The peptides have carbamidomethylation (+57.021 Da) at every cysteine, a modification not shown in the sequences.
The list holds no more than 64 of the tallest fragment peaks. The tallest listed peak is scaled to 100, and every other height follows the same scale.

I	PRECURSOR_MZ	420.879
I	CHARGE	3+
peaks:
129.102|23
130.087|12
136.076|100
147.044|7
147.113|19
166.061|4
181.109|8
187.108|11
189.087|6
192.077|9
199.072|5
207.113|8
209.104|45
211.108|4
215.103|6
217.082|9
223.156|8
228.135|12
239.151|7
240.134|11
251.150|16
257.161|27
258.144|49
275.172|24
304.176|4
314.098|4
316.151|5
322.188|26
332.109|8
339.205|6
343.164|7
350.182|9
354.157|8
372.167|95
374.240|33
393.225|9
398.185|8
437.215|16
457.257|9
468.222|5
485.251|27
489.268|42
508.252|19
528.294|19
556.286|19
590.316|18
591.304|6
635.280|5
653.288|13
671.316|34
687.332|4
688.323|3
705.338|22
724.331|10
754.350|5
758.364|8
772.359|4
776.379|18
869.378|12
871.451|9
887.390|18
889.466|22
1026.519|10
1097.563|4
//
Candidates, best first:
1) YAHLADTDVQK (confidence 99%)
Mods: none; Molecular formula: C55H85N15O19; Calculated mass: 1259.6146 Da; Share of listed intensity explained: 87%; Backbone bonds with an ion: 10 of 10; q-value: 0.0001; Neutral mass: 1259.615 Da; Order not fixed by the main ion series: none
Interpreted peaks:
m/z 147.113: y1
m/z 275.172: y2
m/z 374.240: y3
m/z 489.268: y4
m/z 590.316: y5
m/z 705.338: y6
m/z 776.379: y7
m/z 889.466: y8
m/z 1026.519: y9
m/z 1097.563: y10
m/z 372.167: b3
m/z 485.251: b4
m/z 556.286: b5
m/z 671.316: b6
m/z 772.359: b7
m/z 887.390: b8
m/z 129.102: y1-H2O
m/z 130.087: y1-NH3
m/z 257.161: y2-H2O
m/z 258.144: y2-NH3
m/z 687.332: y6-H2O
m/z 758.364: y7-H2O
m/z 871.451: y8-H2O
m/z 354.157: b3-H2O
m/z 754.350: b7-H2O
m/z 869.378: b8-H2O
m/z 207.113: a2
m/z 457.257: a4
m/z 528.294: a5
m/z 181.109: int(AH-CO)
m/z 187.108: int(DV-CO)
m/z 189.087: int(DT-CO)
m/z 199.072: int(DT-H2O)
m/z 209.104: int(AH)
m/z 215.103: int(DV)
m/z 217.082: int(DT)
m/z 223.156: int(HL-CO)
m/z 228.135: int(VQ)
m/z 251.150: int(HL)
m/z 314.098: int(DTD-H2O)
m/z 316.151: int(TDV)
m/z 322.188: int(AHL)
m/z 332.109: int(DTD)
m/z 343.164: int(DVQ)
m/z 393.225: int(AHLA)
m/z 437.215: int(HLAD)
m/z 136.076: immonium Y

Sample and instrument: The study's record names Spodoptera frugiperda and Trichoplusia ni. The sample: strain: High Five; material: cells; extract: tryptic peptides, high pH reversed-phase prefractionated; method: MaxQuant Andromeda peak list, HCD FTMS. Proteins were cut into peptides with trypsin. Charge deconvolution was applied to those fragments whose charge was readable.